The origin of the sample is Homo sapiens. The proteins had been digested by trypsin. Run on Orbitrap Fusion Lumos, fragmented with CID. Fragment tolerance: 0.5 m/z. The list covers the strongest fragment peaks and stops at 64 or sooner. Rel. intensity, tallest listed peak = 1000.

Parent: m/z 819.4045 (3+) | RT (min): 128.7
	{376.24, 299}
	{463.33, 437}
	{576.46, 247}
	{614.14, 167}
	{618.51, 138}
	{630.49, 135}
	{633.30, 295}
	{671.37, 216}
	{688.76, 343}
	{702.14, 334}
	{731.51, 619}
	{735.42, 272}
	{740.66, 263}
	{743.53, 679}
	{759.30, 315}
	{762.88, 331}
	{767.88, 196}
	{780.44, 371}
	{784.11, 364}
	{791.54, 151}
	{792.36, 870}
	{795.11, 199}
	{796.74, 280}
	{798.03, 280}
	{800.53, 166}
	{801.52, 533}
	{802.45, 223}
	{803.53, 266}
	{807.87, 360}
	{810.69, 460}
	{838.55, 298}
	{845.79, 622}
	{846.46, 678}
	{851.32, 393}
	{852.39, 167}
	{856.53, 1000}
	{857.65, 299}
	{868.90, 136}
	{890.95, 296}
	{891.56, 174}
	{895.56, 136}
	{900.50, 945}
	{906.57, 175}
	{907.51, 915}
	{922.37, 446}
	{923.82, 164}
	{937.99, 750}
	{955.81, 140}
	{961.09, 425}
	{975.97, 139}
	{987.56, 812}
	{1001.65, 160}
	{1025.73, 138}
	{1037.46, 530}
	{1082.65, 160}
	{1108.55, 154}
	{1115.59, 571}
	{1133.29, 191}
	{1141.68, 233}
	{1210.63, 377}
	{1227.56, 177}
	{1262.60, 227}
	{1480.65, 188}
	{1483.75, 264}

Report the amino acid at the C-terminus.
Arginine, written R.

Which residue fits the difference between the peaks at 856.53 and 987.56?
The distance between the peaks is 131.03, which fits the residue mass of methionine (M), 131.04.

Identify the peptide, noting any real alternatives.
  (+229.16)-LASEILMQNW(+3.99)DAAM(+15.99)EDLTR, probability 90%

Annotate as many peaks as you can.
y10(2+): 614.14
b4: 630.49
y5: 633.30
y11(2+): 671.37
y12(2+): 735.42
b5: 743.53
b11(2+): 767.88
y6: 780.44
b12(2+): 803.53
b6-18: 838.55
y7: 851.32
y7 isotope: 852.39
b6: 856.53
y8: 922.37
b7: 987.56
y9: 1037.46
b8: 1115.59
b18(2+): 1141.68
y10: 1227.56

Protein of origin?
Eukaryotic translation initiation factor 3 subunit E (EIF3E, P60228), residues 173 to 191.

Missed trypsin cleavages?
Zero missed sites.